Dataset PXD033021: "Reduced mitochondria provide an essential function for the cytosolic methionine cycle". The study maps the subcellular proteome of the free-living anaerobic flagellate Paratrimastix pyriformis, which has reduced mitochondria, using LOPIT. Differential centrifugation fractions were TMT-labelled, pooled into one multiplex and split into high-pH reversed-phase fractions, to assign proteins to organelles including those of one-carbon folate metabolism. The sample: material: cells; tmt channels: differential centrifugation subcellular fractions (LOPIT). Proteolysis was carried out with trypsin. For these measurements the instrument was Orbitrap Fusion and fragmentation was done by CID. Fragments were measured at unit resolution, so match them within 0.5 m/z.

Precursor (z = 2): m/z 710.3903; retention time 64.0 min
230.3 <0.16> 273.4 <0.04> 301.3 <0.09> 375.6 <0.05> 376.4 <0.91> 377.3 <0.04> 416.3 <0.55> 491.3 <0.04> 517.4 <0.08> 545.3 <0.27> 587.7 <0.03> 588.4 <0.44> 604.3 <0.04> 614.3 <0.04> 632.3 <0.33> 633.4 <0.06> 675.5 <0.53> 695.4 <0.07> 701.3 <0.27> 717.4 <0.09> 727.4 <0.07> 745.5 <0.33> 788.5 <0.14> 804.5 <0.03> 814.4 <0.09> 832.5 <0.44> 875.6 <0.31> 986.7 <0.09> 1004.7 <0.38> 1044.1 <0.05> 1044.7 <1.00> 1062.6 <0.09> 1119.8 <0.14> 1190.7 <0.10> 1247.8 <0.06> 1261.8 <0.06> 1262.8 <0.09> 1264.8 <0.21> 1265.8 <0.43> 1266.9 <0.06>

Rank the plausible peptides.
[TMT6plex]-ADESISPDK[TMT6plex] (99%)

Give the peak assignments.
b8: 1044.7
y1: 376.4
b2: 416.3
y4: 675.5
y3: 588.4
b6: 832.5
y7: 1004.7
b5: 745.5
b4: 632.3
y6: 875.6
prec-H2O^2+: 701.3
b3: 545.3
y5: 788.5
y8: 1119.8
a5: 717.4
b6-H2O: 814.4
y7-H2O: 986.7
b1: 301.3
a3: 517.4
b5-H2O: 727.4
b4 isotope: 633.4
y1 isotope: 377.3
b4-H2O: 614.3
a1: 273.4
y2: 491.3
a6: 804.5